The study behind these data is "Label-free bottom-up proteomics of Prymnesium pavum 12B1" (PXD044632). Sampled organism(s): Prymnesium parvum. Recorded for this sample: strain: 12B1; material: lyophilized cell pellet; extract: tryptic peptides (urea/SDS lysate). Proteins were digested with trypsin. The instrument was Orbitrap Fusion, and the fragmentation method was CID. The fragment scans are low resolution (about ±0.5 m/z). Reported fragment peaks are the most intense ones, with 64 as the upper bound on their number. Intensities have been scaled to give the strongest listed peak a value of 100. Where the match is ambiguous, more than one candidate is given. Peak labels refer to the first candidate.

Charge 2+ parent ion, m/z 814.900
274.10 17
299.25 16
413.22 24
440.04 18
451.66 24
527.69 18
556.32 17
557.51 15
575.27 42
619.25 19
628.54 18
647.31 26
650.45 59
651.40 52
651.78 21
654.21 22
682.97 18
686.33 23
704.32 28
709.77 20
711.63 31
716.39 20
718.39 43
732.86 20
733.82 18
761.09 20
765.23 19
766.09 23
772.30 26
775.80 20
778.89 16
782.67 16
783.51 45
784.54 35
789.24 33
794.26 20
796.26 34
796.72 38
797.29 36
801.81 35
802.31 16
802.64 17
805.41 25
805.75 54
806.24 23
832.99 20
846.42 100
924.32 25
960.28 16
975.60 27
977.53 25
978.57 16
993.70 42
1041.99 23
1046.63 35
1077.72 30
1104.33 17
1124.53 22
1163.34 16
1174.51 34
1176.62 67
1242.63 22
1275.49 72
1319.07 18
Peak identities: 647.31 [y6]; 718.39 [y7]; 789.24 [y8]; 846.42 [y9]; 975.60 [y10]; 1046.63 [y11]; 1174.51 [y13]; 651.78 [y14^2]; 654.21 [b8]; 783.51 [b9]; 772.30 [y8-17]; 299.25 [a4]; 805.75 [prec-18^2]
Proposed sequence: AAALQGAAEGAANEGTAR (very strong, 99%)
Cleavages seen: 8 of 17
Protein: Uncharacterized protein (AB1Y20_017272, A0AB34JMY3)
Protein positions: 1574-1591
Species: Prymnesium parvum
Stretches of unproven order: A1-L4, G6-A7, N13-R18